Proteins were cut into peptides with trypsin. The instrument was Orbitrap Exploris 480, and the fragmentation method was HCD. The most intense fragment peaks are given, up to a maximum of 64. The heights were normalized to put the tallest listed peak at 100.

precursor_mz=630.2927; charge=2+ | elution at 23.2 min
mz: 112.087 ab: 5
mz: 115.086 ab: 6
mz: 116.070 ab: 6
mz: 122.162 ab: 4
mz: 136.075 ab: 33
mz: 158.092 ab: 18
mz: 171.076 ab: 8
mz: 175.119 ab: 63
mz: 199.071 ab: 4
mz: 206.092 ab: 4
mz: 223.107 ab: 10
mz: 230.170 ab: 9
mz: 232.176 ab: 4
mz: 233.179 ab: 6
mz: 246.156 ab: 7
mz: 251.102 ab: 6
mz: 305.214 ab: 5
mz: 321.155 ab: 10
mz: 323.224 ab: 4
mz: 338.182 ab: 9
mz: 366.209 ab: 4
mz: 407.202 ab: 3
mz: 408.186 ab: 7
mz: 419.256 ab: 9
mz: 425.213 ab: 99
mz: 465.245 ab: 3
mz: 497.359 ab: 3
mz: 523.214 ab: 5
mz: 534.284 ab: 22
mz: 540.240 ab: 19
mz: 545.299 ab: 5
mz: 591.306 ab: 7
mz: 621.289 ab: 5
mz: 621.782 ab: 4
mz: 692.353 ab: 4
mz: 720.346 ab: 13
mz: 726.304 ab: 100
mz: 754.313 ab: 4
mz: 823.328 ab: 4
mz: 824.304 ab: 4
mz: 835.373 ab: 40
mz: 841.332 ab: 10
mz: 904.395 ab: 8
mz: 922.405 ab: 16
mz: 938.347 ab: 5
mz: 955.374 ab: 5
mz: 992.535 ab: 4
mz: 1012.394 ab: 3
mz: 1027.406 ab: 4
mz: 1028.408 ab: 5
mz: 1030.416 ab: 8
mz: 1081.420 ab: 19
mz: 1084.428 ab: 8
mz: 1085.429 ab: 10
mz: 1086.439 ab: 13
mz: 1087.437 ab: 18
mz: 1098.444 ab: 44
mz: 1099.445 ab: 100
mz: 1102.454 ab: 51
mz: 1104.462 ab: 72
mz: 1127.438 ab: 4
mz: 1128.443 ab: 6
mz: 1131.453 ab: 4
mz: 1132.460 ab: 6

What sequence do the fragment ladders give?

Neutral mass 1258.571 Da (precursor m/z 630.2927, 2+).

y series from the C-terminal end, starting value H2O + H+ (19.018):
y1 175.119: +156.101 = R
y2 338.182: +163.063 = Y
y3 425.213: +87.031 = S
y4 540.240: +115.027 = D
y(n) 726.304: +186.064 = possibly W, or A + D, or E + G (order not shown)
y(n) 841.332: +115.028 = D
Last y ion to MH+: 418.25 = N with the terminal +304.21

We read the b series from the N-terminus, starting from a proton (1.007):
b1 419.256: +418.249 = N with the terminal +304.21
b2 534.284: +115.028 = D
b3 591.306: +57.022 = G
b4 720.346: +129.040 = E
b5 835.373: +115.027 = D
b6 922.405: +87.032 = S
Spacing between the final b ion and MH+ minus water: 319.16 = possibly R + Y (order not shown)

So the match is [+304.2071]-NDGEDSYR, and its mass works out to 1258.575 Da.

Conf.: 0.99
Annotated peaks: {"y(1) +R": 175.119, "y(2) +Y": 338.182, "y(3) +S": 425.213, "y(4) +D": 540.240, "y(6) +GE": 726.304, "y(7) +D": 841.332, "b(1) +[+304.2071]-N": 419.256, "b(2) +D": 534.284, "b(3) +G": 591.306, "b(4) +E": 720.346, "b(5) +D": 835.373, "b(6) +S": 922.405, "y(1)-NH3": 158.092, "y(2)-NH3": 321.155, "y(3)-H2O": 407.202, "y(3)-NH3": 408.186, "y(4)-NH3": 523.214, "y(7)-H2O": 823.328, "y(7)-NH3": 824.304, "b(6)-H2O": 904.395, "a(4)": 692.353, "p-H2O^2+": 621.289, "p-NH3^2+": 621.782, "int. SY-CO": 223.107, "int. SY": 251.102, "immonium R-NH3": 112.087, "immonium Y": 136.075, "intact tag": 305.214}